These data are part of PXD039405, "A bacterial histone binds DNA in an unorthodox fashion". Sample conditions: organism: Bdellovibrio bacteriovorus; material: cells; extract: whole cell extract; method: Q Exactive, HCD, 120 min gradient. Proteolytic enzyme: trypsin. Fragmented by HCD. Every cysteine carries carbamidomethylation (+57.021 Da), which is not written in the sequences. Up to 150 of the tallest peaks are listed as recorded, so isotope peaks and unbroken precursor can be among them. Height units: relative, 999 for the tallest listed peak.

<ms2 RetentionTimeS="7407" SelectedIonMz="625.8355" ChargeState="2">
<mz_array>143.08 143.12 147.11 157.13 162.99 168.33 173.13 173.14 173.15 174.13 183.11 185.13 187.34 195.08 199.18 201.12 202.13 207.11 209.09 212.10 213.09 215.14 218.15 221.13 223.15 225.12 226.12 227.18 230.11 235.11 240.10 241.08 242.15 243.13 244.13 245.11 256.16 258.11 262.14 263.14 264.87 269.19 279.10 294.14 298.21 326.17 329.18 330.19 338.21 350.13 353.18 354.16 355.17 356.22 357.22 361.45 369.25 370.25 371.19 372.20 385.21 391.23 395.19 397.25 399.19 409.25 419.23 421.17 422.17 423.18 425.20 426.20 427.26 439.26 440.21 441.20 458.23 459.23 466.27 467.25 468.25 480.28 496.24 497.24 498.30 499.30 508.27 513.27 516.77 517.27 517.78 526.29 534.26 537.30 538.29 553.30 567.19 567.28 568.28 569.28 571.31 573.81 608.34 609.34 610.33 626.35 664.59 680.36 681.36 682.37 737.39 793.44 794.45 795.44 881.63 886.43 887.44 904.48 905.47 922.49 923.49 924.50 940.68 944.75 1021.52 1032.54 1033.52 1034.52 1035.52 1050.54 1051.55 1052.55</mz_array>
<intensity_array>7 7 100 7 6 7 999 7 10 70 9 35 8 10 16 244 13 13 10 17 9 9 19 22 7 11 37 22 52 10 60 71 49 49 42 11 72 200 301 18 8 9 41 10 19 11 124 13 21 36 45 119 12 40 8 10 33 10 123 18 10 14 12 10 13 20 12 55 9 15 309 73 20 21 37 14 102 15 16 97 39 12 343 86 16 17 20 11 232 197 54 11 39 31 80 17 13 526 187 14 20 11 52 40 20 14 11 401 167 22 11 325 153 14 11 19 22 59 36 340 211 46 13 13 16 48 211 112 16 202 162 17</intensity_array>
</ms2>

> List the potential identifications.
SLQELLAAYDK, 99%

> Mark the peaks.
173.13 -> a2, 567.28 -> y5, 680.36 -> y6, 496.24 -> y4, 922.49 -> y8, 793.44 -> y7, 425.20 -> y3, 262.14 -> y2, 201.12 -> b2, 516.77 -> y9-H2O^2, 923.49 -> y8+i, 1033.52 -> y9-NH3, 1050.54 -> y9, 258.11 -> int. QE, 517.27 -> y9-H2O^2+i, 568.28 -> y5+i, 681.36 -> y6+i, 1051.55 -> y9+i, 794.45 -> y7+i, 329.18 -> b3, 371.19 -> int. LQE, 1034.52 -> y9-NH3+i, 458.23 -> b4, 147.11 -> y1, 497.24 -> y4+i, 426.20 -> y3+i, 256.16 -> int. LAA, 174.13 -> a2+i, 240.10 -> int. QE-H2O, 904.48 -> y8-H2O, 421.17 -> int. AAYD, 517.78 -> y9-H2O^2+2i, 230.11 -> int. QE-CO, 242.15 -> int. LQ, 243.13 -> int. EL, 1032.54 -> y9-H2O, 924.50 -> y8+2i, 353.18 -> int. LQE-H2O, 244.13 -> y2-H2O, 279.10 -> int. YD, 356.22 -> int. ELL, 440.21 -> b4-H2O, 905.47 -> y8-NH3, 350.13 -> int. AYD, 185.13 -> int. LA, 369.25 -> int. LLAA, 227.18 -> int. LL, 682.37 -> y6+2i, 338.21 -> int. ELL-H2O, 571.31 -> b5, 427.26 -> int. ELLA, 298.21 -> int. LLA, 372.20 -> int. LQE+i, 263.14 -> y2+i, 1052.55 -> y9+2i, 553.30 -> b5-H2O, 1035.52 -> y9-NH3+2i, 199.18 -> int. LL-CO, 459.23 -> b4+i, 569.28 -> y5+2i, 795.44 -> y7+2i, 330.19 -> b3+i, 207.11 -> int. AY-CO, 202.13 -> b2+i, 573.81 -> y10-NH3^2, 245.11 -> y2-NH3, 225.12 -> int. EL-H2O, 235.11 -> int. AY, 370.25 -> int. LLAA+i, 183.11 -> b2-H2O, 215.14 -> int. EL-CO, 357.22 -> int. ELL+i, 143.08 -> int. AA, 157.13 -> int. LA-CO

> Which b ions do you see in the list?
b2, b3, b4 and b5.